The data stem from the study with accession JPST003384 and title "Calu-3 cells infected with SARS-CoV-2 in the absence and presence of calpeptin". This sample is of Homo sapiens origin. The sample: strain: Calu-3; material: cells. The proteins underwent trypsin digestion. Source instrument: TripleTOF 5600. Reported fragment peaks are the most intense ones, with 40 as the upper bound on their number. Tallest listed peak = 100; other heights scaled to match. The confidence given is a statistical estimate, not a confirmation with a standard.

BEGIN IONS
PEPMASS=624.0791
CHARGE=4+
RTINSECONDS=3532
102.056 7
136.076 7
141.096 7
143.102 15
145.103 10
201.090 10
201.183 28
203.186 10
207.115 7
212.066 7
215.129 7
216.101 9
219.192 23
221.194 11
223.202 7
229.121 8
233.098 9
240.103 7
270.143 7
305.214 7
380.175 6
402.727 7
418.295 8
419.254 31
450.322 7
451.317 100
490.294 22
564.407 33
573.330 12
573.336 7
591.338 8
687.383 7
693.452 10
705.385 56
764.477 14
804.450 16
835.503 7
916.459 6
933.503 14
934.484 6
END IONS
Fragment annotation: 102.056 = imm. E; 305.214 = tag ion; 419.254 = b1; 451.317 = y1; 490.294 = b2; 564.407 = y2; 573.330 = b3-H2O; 591.338 = b3; 687.383 = b4-H2O; 693.452 = y3; 705.385 = b4; 764.477 = y4; 804.450 = b5; 835.503 = y5; 916.459 = b6-NH3; 933.503 = b6
Likeliest peptide: [iTRAQ8plex]-NATNVEQSFMTMAAEIK[iTRAQ8plex] (moderate) or [iTRAQ8plex]-NATNVEQAFM[Oxidation]TMAAEIK[iTRAQ8plex] (very low)
More than one sequence is compatible with the scan.